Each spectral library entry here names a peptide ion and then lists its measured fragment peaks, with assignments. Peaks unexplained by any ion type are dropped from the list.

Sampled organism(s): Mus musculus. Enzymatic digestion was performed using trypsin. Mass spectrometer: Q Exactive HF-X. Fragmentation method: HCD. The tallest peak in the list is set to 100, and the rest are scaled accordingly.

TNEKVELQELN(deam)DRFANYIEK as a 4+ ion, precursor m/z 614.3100
101.072; 7 [immonium Q]
102.055; 7 [immonium E]
120.081; 5 [immonium F]
129.102; 13 [y1-18]
130.086; 5 [y1-17]
136.076; 100 [immonium Y]
147.113; 10 [y1]
216.098; 8 [b2]
258.145; 8 [y2-18]
276.156; 8 [y2]
456.212; 3 [b4-17]
520.784; 3 [y8(2+)]
572.306; 3 [b5]
578.294; 23 [y9(2+)]
635.807; 21 [y10(2+)]
683.341; 3 [b6-18]
684.318; 5 [b6-17]
692.350; 18 [y11(2+)]
701.348; 8 [b6]
747.867; 3 [y12-18(2+)]
748.364; 4 [y12-17(2+)]
756.871; 16 [y12(2+)]
812.387; 10 [y13-17(2+)]
814.430; 4 [b7]
820.901; 6 [y13(2+)]
877.444; 4 [y14(2+)]
991.498; 5 [y16(2+)]
Certainty: 0.90
Next best: TNEKVELQELNDRFAN(deam)YIEK (0.10)